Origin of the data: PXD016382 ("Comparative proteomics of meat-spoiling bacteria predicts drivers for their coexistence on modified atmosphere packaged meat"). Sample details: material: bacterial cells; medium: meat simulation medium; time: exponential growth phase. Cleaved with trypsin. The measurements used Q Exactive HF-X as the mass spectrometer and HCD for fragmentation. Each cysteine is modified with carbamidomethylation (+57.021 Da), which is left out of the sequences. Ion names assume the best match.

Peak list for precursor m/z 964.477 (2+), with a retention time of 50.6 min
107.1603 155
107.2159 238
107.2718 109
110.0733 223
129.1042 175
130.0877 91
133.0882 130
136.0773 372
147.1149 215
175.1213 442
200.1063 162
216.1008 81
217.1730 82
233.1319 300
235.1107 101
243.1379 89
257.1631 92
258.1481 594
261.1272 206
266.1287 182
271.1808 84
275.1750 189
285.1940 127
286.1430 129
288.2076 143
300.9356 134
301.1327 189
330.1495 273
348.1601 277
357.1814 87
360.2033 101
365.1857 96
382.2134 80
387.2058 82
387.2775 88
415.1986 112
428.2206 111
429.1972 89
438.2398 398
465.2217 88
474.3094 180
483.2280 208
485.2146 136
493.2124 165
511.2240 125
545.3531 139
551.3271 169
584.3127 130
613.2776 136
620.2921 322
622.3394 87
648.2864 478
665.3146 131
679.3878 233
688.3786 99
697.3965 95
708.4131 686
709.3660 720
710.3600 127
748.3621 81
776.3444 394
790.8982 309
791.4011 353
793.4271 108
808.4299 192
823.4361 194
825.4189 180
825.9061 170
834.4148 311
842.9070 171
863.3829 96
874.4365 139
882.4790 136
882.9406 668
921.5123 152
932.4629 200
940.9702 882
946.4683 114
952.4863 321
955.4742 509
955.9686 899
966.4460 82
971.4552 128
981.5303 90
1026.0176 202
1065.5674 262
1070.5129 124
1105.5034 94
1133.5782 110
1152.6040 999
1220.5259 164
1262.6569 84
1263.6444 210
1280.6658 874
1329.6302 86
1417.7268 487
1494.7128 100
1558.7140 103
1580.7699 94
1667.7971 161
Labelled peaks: 110.07 (Imm-H) | 136.08 (Imm-Y) | 175.12 (y1) | 216.10 (int QS) | 233.13 (a2) | 235.11 (int YA) | 243.14 (int LE) | 258.15 (int ASV) | 261.13 (b2) | 266.13 (int HQ) | 271.18 (y2-17) | 288.21 (y2) | 301.13 (int YH) | 330.15 (b3-18) | 348.16 (b3) | 387.28 (y3) | 474.31 (y4) | 483.23 (a4) | 493.21 (b4-18) | 511.22 (b4) | 545.35 (y5) | 613.28 (int PSYHQ) | 620.29 (a5) | 648.29 (b5) | 708.41 (y6) | 709.37 (y12^2) | 776.34 (b6) | 790.90 (y13^2) | 791.40 (y13^2 M+1) | 823.44 (y7) | 825.42 (y14-18^2) | 825.91 (y14-17^2) | 834.41 (y14^2) | 863.38 (b7) | 874.44 (y15-17^2) | 882.94 (y15^2) | 952.49 (y8) | 955.47 (precursor-18^2) | 955.97 (precursor-17^2) | 1065.57 (y9) | 1105.50 (b9) | 1152.60 (y10) | 1220.53 (b10) | 1262.66 (y11-18) | 1263.64 (y11-17) | 1280.67 (y11) | 1417.73 (y12)
Top candidate: YPSYHQSLEDYASVLR - 99%
Mods: none; Chemical formula: C87H126N22O28; Theoretical neutral mass: 1926.9112 Da; Matched intensity: 65%; Protein match: Peptidoglycan hydrolase (RAK27_15350, A0AAW9KA68); Taxon: Carnobacterium maltaromaticum